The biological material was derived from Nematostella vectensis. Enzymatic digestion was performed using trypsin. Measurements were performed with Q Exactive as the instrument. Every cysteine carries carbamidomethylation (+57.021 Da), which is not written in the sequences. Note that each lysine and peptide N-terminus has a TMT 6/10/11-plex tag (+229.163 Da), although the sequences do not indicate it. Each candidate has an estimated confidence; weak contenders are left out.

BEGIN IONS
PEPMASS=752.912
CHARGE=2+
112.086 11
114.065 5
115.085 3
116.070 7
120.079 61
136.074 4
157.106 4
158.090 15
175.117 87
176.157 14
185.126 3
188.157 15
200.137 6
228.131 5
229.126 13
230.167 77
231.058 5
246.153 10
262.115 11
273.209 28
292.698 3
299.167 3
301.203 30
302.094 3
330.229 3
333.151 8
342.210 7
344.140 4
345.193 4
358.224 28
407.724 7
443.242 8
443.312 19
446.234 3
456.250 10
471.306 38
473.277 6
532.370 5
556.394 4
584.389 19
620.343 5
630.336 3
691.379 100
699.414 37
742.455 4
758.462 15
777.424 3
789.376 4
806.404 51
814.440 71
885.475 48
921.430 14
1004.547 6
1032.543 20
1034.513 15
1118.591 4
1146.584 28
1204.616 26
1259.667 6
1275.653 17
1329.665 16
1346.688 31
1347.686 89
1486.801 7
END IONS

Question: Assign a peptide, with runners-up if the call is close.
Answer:
* AGLLDDAFNLAR, firm

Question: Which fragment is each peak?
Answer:
175.117 → y1
246.153 → y2
473.277 → y4
620.343 → y5
691.379 → y6
806.404 → y7
921.430 → y8
1034.513 → y9
1204.616 → y11
301.203 → b1
358.224 → b2
471.306 → b3
584.389 → b4
699.414 → b5
814.440 → b6
885.475 → b7
1032.543 → b8
1146.584 → b9
1259.667 → b10
157.106 → y1-H2O
158.090 → y1-NH3
229.126 → y2-NH3
342.210 → y3-NH3
456.250 → y4-NH3
789.376 → y7-NH3
273.209 → a1
330.229 → a2
443.312 → a3
556.394 → a4
1004.547 → a8
1118.591 → a9
185.126 → int. LA
200.137 → int. NL-CO
228.131 → int. NL
231.058 → int. DD
262.115 → int. FN
299.167 → int. NLA
302.094 → int. DDA
333.151 → int. AFN
344.140 → int. LDD
446.234 → int. AFNL
112.086 → R-NH3 immonium
120.079 → F immonium
230.167 → intact tag